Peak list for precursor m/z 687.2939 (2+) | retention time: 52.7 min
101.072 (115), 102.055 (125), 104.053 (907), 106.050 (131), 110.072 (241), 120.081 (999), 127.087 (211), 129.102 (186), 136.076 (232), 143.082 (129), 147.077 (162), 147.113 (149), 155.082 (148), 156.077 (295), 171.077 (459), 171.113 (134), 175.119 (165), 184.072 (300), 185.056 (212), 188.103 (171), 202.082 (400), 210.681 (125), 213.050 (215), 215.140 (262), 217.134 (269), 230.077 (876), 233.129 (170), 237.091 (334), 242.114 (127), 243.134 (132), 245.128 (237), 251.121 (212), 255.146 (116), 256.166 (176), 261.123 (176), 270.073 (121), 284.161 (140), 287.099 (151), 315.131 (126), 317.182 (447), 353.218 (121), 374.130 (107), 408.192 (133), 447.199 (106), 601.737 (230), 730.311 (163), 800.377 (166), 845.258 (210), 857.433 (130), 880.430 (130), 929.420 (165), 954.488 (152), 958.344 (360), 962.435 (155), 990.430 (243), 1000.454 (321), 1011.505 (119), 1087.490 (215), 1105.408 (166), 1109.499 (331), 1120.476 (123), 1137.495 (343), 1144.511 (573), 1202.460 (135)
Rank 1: NDGSAERPYFMS 0.99
Modified residues: none | Elemental formula: C58H84N16O21S | Calculated monoisotopic mass: 1372.5718 Da | Precursor error: +1.1 ppm | Explained intensity: 52% | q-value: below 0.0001 | From protein: Choline transporter-like protein 2 (SLC44A2, Q8IWA5) | Protein's organism: Homo sapiens | Termini: one end was not made by the enzyme | Residues the ladder does not order: N1-D2, P8-Y9
Peak assignments:
106.05	y1
237.09	y2
800.38	y6
929.42	y7
1000.45	y8
1087.49	y9
1144.51	y10
230.08	b2
287.10	b3
374.13	b4
730.31	b7
990.43	b9
1137.50	b10
213.05	b2-NH3
270.07	b3-NH3
1120.48	b10-NH3
202.08	a2
962.44	a9
1109.50	a10
233.13	int PY-CO
261.12	int PY
408.19	int PYF
102.06	imm E
104.05	imm M
120.08	imm F
136.08	imm Y

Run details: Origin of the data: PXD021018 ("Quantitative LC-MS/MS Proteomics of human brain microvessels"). The sample is from Homo sapiens. Enzyme used for proteolysis: trypsin. MS/MS on Q Exactive HF, fragmentation by HCD.